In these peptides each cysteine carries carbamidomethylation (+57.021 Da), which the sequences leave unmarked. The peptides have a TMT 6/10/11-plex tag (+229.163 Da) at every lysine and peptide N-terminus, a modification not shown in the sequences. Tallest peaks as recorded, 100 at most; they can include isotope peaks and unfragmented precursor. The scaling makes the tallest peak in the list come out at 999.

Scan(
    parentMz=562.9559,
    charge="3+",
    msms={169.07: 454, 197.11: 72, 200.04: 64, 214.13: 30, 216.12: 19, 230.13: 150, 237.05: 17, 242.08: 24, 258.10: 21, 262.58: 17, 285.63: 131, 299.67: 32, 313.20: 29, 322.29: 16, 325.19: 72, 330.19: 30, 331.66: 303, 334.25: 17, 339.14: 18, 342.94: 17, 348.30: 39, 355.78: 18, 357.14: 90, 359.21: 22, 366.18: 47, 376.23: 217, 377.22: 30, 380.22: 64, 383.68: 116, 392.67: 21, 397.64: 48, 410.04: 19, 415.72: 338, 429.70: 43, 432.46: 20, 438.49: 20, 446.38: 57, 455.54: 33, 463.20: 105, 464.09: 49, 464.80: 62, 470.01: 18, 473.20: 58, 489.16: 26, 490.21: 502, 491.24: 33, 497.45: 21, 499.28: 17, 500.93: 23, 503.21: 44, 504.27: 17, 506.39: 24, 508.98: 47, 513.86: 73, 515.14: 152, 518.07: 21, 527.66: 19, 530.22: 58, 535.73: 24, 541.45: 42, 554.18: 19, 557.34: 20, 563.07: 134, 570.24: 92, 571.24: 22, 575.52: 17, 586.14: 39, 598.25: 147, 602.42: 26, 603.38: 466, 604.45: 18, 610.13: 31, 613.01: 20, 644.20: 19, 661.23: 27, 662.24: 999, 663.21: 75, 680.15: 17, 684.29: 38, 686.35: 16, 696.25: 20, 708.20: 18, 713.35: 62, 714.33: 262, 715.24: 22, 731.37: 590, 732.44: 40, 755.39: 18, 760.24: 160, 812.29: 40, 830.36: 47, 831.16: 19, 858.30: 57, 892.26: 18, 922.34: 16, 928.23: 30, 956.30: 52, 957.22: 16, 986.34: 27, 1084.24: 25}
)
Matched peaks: 359.21 y1-NH3, 376.23 y1, 377.22 y1 M+1, 380.22 b5-H3PO4++, 415.72 y5++, 490.21 y2, 491.24 y2 M+1, 515.14 b3-H3PO4, 603.38 y3, 604.45 y3 M+1, 662.24 b4-H3PO4, 663.21 b4-H3PO4 M+1, 714.33 y4-NH3, 715.24 y4-NH3 M+1, 731.37 y4, 732.44 y4 M+1, 760.24 b4, 858.30 b6-H3PO4, 956.30 b6, 957.22 b6 M+1, 986.34 b7-H3PO4
First choice: SES[+79.9663]M[+15.9949]PVQLNK
Match confidence: likely
Lower-ranked matches: S[+79.9663]ESM[+15.9949]PVQLNK [unlikely]
Same sequence; the site is what is uncertain.
Protein's organism: Homo sapiens

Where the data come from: Source species: Homo sapiens. The sample: material: liver biopsy; clinical group: chronic hepatitis C virus infection; treatment: before and after direct-acting antiviral therapy mixed in TMT plex. Run on Orbitrap Fusion. Fragments were measured at unit resolution, so match them within 0.5 m/z.